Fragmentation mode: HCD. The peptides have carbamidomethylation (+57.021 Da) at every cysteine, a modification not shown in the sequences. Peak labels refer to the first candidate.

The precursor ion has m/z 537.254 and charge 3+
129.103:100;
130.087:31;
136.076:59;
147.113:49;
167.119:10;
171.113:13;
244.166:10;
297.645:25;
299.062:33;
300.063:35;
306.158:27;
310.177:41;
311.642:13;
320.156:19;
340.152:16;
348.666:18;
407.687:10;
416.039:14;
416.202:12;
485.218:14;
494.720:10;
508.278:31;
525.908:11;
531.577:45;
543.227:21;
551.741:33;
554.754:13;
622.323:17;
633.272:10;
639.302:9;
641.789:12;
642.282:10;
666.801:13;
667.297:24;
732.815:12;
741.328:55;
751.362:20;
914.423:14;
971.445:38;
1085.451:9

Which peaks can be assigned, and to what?
y1-18 129.103; Y immonium 136.076; y12^2 741.328; y1 147.113; p-17^3 531.577; y2 310.177; y8 971.445; b9^2 551.741; y1-17 130.087; y4 508.278; y11-17^2 667.297; b9-17^2 543.227; y6 751.362; b5^2 320.156; b6^2 348.666; y5 622.323; b6-17^2 340.152; y7 914.423; b4-17 485.218; y11-18^2 666.801; b5-17^2 311.642; y9^2 554.754; y12-17^2 732.815; b11-18^2 641.789; b8^2 494.720; b11-17^2 642.282; b5 639.302; b9-17 1085.451

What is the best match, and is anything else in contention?
KMQNHGYENPTYK [99%]